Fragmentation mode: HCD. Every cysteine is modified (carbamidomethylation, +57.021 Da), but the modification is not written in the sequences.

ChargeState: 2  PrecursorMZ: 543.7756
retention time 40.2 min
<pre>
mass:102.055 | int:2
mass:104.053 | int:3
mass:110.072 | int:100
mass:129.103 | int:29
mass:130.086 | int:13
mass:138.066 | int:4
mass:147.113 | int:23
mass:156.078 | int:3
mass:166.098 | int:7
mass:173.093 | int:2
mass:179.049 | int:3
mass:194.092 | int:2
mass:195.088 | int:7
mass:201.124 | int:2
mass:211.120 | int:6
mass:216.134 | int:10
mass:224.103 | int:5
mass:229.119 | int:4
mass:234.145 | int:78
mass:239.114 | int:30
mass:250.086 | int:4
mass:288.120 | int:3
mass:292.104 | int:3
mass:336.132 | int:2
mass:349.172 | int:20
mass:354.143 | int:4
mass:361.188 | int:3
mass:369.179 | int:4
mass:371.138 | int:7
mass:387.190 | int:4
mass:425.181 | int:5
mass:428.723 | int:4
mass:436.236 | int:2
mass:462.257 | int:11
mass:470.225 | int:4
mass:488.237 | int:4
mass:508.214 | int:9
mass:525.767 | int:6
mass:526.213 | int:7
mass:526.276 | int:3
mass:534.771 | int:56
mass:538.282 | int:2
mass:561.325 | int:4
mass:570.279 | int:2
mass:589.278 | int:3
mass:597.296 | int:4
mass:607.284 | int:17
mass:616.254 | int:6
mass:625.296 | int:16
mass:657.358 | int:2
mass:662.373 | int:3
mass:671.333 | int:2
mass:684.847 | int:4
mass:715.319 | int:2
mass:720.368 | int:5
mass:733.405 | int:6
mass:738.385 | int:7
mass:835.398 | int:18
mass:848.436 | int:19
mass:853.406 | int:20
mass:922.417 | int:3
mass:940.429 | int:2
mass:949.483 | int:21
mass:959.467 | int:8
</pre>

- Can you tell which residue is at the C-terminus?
  That is lysine (K).

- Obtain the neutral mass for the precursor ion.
  Take the m/z, subtract 1.00728, multiply what remains by 2, and you get 1085.537 Da.

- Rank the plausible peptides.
  1. HTDATVIDSK (0.99)

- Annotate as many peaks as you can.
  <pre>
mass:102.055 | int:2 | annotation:?
mass:104.053 | int:3 | annotation:?
mass:110.072 | int:100 | annotation:H immonium
mass:129.103 | int:29 | annotation:y1-H2O
mass:130.086 | int:13 | annotation:y1-NH3
mass:138.066 | int:4 | annotation:?
mass:147.113 | int:23 | annotation:y1
mass:156.078 | int:3 | annotation:?
mass:166.098 | int:7 | annotation:?
mass:173.093 | int:2 | annotation:int(AT)
mass:179.049 | int:3 | annotation:?
mass:194.092 | int:2 | annotation:?
mass:195.088 | int:7 | annotation:?
mass:201.124 | int:2 | annotation:int(TV)
mass:211.120 | int:6 | annotation:a2
mass:216.134 | int:10 | annotation:y2-H2O
mass:224.103 | int:5 | annotation:?
mass:229.119 | int:4 | annotation:int(ID)
mass:234.145 | int:78 | annotation:y2
mass:239.114 | int:30 | annotation:b2
mass:250.086 | int:4 | annotation:?
mass:288.120 | int:3 | annotation:int(TDA)
mass:292.104 | int:3 | annotation:?
mass:336.132 | int:2 | annotation:b3-H2O
mass:349.172 | int:20 | annotation:y3
mass:354.143 | int:4 | annotation:b3
mass:361.188 | int:3 | annotation:?
mass:369.179 | int:4 | annotation:?
mass:371.138 | int:7 | annotation:?
mass:387.190 | int:4 | annotation:int(DATV)
mass:425.181 | int:5 | annotation:b4
mass:428.723 | int:4 | annotation:?
mass:436.236 | int:2 | annotation:?
mass:462.257 | int:11 | annotation:y4
mass:470.225 | int:4 | annotation:?
mass:488.237 | int:4 | annotation:?
mass:508.214 | int:9 | annotation:b5-H2O
mass:525.767 | int:6 | annotation:?
mass:526.213 | int:7 | annotation:?
mass:526.276 | int:3 | annotation:?
mass:534.771 | int:56 | annotation:precursor-H2O++
mass:538.282 | int:2 | annotation:?
mass:561.325 | int:4 | annotation:y5
mass:570.279 | int:2 | annotation:?
mass:589.278 | int:3 | annotation:?
mass:597.296 | int:4 | annotation:a6
mass:607.284 | int:17 | annotation:b6-H2O
mass:616.254 | int:6 | annotation:?
mass:625.296 | int:16 | annotation:b6
mass:657.358 | int:2 | annotation:?
mass:662.373 | int:3 | annotation:y6
mass:671.333 | int:2 | annotation:?
mass:684.847 | int:4 | annotation:?
mass:715.319 | int:2 | annotation:?
mass:720.368 | int:5 | annotation:b7-H2O
mass:733.405 | int:6 | annotation:y7
mass:738.385 | int:7 | annotation:b7
mass:835.398 | int:18 | annotation:b8-H2O
mass:848.436 | int:19 | annotation:y8
mass:853.406 | int:20 | annotation:b8
mass:922.417 | int:3 | annotation:?
mass:940.429 | int:2 | annotation:?
mass:949.483 | int:21 | annotation:y9
mass:959.467 | int:8 | annotation:?
</pre>

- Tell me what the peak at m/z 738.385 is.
  The m/z 738.385 peak is b7, meaning the first 7 residues (HTDATVI), charge 1+.